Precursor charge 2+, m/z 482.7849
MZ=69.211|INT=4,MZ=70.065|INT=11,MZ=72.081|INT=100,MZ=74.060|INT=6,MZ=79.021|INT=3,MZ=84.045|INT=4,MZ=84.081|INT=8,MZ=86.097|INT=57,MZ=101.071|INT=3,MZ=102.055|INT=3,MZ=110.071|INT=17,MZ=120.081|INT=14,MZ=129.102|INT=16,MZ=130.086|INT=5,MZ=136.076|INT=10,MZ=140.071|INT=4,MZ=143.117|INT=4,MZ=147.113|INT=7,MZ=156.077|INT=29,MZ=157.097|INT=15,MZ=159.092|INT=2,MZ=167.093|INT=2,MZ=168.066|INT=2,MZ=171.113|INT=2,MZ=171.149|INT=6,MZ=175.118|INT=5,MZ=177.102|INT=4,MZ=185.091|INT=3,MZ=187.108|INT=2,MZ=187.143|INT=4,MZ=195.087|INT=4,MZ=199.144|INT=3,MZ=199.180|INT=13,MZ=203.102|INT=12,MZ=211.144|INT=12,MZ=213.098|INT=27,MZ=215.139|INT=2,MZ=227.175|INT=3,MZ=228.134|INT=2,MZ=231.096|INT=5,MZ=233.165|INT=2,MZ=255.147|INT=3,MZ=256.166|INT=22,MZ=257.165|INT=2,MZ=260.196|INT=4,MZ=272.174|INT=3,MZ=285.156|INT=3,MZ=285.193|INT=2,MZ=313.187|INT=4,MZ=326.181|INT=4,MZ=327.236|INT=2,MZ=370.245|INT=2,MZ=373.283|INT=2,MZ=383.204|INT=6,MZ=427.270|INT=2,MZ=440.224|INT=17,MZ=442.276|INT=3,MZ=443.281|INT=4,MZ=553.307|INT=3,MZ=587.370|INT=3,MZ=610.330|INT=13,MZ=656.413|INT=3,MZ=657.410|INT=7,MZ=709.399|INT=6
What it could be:
#1 VGVVGIGGLGH, strong
Chemical formula: C43H73N13O12; Calculated monoisotopic mass: 963.5502 Da; Mass error: +5.3 ppm; Explained intensity: 64%; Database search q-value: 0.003; Organism: Escherichia coli; Neutral mass: 963.555 Da; Residues whose order the peaks leave open: V1-G2
Fragment ions:
MZ=69.211|INT=4 = ?,MZ=70.065|INT=11 = ?,MZ=72.081|INT=100 = V immonium,MZ=74.060|INT=6 = ?,MZ=79.021|INT=3 = ?,MZ=84.045|INT=4 = ?,MZ=84.081|INT=8 = ?,MZ=86.097|INT=57 = L/I immonium,MZ=101.071|INT=3 = ?,MZ=102.055|INT=3 = ?,MZ=110.071|INT=17 = H immonium,MZ=120.081|INT=14 = ?,MZ=129.102|INT=16 = a2,MZ=130.086|INT=5 = ?,MZ=136.076|INT=10 = ?,MZ=140.071|INT=4 = ?,MZ=143.117|INT=4 = int GI-CO,MZ=147.113|INT=7 = ?,MZ=156.077|INT=29 = y1,MZ=157.097|INT=15 = b2,MZ=159.092|INT=2 = ?,MZ=167.093|INT=2 = ?,MZ=168.066|INT=2 = ?,MZ=171.113|INT=2 = int GI,MZ=171.149|INT=6 = int VV-CO,MZ=175.118|INT=5 = ?,MZ=177.102|INT=4 = ?,MZ=185.091|INT=3 = ?,MZ=187.108|INT=2 = ?,MZ=187.143|INT=4 = ?,MZ=195.087|INT=4 = y2-H2O,MZ=199.144|INT=3 = int VV,MZ=199.180|INT=13 = ?,MZ=203.102|INT=12 = ?,MZ=211.144|INT=12 = ?,MZ=213.098|INT=27 = y2,MZ=215.139|INT=2 = ?,MZ=227.175|INT=3 = ?,MZ=228.134|INT=2 = int GIG,MZ=231.096|INT=5 = ?,MZ=233.165|INT=2 = ?,MZ=255.147|INT=3 = ?,MZ=256.166|INT=22 = b3,MZ=257.165|INT=2 = ?,MZ=260.196|INT=4 = ?,MZ=272.174|INT=3 = ?,MZ=285.156|INT=3 = int GIGG,MZ=285.193|INT=2 = ?,MZ=313.187|INT=4 = int GVVG,MZ=326.181|INT=4 = y3,MZ=327.236|INT=2 = ?,MZ=370.245|INT=2 = ?,MZ=373.283|INT=2 = ?,MZ=383.204|INT=6 = y4,MZ=427.270|INT=2 = ?,MZ=440.224|INT=17 = y5,MZ=442.276|INT=3 = ?,MZ=443.281|INT=4 = ?,MZ=553.307|INT=3 = y6,MZ=587.370|INT=3 = ?,MZ=610.330|INT=13 = y7,MZ=656.413|INT=3 = ?,MZ=657.410|INT=7 = ?,MZ=709.399|INT=6 = y8

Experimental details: organism=Escherichia coli. Peptides were generated by digestion with trypsin. Mass spectrometer Q Exactive, fragmentation HCD.